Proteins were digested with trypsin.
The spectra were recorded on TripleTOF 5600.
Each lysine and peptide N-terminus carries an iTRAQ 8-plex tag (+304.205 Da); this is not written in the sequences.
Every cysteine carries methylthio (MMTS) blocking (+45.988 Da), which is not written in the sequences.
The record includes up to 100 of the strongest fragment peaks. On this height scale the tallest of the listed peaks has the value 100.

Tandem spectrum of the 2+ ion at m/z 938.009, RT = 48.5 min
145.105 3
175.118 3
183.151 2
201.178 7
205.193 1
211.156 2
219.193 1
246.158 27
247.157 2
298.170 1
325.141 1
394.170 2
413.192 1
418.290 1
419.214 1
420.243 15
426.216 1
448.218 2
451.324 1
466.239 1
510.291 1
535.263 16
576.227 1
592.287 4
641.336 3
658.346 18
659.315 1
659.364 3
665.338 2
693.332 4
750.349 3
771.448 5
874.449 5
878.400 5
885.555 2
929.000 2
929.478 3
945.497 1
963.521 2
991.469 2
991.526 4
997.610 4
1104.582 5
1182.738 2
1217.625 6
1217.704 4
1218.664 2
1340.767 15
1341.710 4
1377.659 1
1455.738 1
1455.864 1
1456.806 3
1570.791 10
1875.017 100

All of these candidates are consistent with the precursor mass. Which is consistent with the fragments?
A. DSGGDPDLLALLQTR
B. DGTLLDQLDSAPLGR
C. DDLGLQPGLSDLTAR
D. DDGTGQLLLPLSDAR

DDGTGQLLLPLSDAR (D). Count of matched b and y ions: 2 for A, 2 for B, 5 for C and 14 for D.

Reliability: 0.99
Fragment matches: y1 at 175.118, y2 at 246.158, b1 at 420.243, y4 at 448.218, b2 at 535.263, b3 at 592.287, y6-NH3 at 641.336, y6 at 658.346, a4 at 665.338, b4 at 693.332, b5 at 750.349, y7 at 771.448, b6 at 878.400, parent-H2O++ at 929.000, parent-NH3++ at 929.478, y9 at 997.610, b8 at 1104.582, y13 at 1340.767, parent at 1875.017